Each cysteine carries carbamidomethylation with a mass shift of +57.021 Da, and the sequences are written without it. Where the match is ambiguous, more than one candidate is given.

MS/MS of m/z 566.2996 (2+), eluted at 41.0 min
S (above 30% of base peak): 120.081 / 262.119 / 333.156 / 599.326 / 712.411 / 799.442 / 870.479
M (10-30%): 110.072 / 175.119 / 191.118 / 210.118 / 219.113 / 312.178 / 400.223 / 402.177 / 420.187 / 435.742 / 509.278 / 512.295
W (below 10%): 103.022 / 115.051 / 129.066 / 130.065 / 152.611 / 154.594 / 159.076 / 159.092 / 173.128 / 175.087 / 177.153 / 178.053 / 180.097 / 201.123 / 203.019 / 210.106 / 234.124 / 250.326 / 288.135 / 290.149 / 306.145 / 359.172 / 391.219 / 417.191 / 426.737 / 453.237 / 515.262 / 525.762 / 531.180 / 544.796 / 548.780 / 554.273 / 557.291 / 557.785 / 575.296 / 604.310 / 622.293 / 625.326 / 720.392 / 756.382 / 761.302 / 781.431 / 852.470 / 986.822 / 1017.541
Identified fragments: {"H immonium": 110.072, "b1": 115.051, "F immonium": 120.081, "internal AS": 159.076, "internal SL-CO": 173.128, "y1": 175.119, "internal FA-CO": 191.118, "internal SL": 201.123, "internal FA": 219.113, "a2": 234.124, "b2": 262.119, "internal FAS-H2O": 288.135, "internal FAS": 306.145, "y2": 312.178, "b3": 333.156, "y7-H2O^2": 391.219, "y7^2": 400.223, "b4-H2O": 402.177, "b4": 420.187, "y8-H2O^2": 426.737, "y8^2": 435.742, "y9^2": 509.278, "y4": 512.295, "b5-H2O": 515.262, "p-H2O^2": 557.291, "p-NH3^2": 557.785, "y5": 599.326, "y6": 712.411, "y7-H2O": 781.431, "y7": 799.442, "y8-H2O": 852.470, "y8": 870.479, "y9": 1017.541}
Proposed peptide: [Carbamyl]-AFASLSSLHR, 0.99
Modifications: carbamylation on the N-terminus; Elemental formula: C49H78N16O15; Calculated mass: 1130.5833 Da; Mass error: +1.2 ppm; Bond coverage: 8 of 9; Measured neutral mass: 1130.585 Da; Order taken from the database: S7-L8

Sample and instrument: The sample was taken from Homo sapiens. The sample: strain: U2OS; material: cells; method: Q Exactive HF; fraction: F6. The peptides result from digestion with trypsin. These are HCD spectra.